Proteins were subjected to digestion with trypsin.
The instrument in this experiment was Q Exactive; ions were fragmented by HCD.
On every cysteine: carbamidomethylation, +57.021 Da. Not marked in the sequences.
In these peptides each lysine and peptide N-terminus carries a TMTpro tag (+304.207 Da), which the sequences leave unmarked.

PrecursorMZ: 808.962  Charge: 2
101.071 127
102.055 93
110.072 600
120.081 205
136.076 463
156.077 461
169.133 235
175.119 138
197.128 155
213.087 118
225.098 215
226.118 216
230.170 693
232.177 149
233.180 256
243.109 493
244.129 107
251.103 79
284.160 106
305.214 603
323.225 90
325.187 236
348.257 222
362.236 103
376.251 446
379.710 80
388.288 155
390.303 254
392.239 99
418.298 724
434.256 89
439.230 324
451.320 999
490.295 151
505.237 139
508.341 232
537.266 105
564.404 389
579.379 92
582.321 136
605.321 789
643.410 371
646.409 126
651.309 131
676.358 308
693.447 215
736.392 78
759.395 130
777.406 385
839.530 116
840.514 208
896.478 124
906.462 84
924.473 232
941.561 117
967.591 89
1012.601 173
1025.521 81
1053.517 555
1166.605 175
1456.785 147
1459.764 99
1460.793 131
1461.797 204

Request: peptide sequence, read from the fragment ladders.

The 2+ precursor ion, m/z 808.962, has neutral mass 1615.909 Da.

Take water plus a proton (19.018) as the start and read the y series from the C-terminus:
y1 451.320: +432.302 = K(+304.21)
y2 564.404: +113.084 = L/I
y3 693.447: +129.043 = E
y4 840.514: +147.067 = F
y5 941.561: +101.047 = T
y6 1012.601: +71.040 = A
From: last y ion; to: whole peptide (MH+); difference: 604.32 = perhaps H + Y, or N + W, after taking off the terminal +304.21 (order unknown)

b ions, from the N-terminus, starting at a proton (1.007):
b1 376.251: +375.244 = A with the terminal +304.21
b2 490.295: +114.044 = N
b3 605.321: +115.026 = D
b4 676.358: +71.037 = A
b5 777.406: +101.048 = T
b6 924.473: +147.067 = F
b7 1053.517: +129.044 = E
b8 1166.605: +113.088 = L/I
Delta (MH+ - H2O - last b): 432.30 = K(+304.21)

The match is the peptide ANDATFEIK. Its calculated mass is 1615.907 Da. Caveat: nothing in these steps tells L from I.

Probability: 99%
Fragment matches: 102.055 = Imm-E, 120.081 = Imm-F, 305.214 = whole tag, 348.257 = a1, 376.251 = b1, 451.320 = y1, 490.295 = b2, 564.404 = y2, 605.321 = b3, 676.358 = b4, 693.447 = y3, 759.395 = b5-H2O, 777.406 = b5, 840.514 = y4, 896.478 = a6, 906.462 = b6-H2O, 924.473 = b6, 941.561 = y5, 1012.601 = y6, 1025.521 = a7, 1053.517 = b7, 1166.605 = b8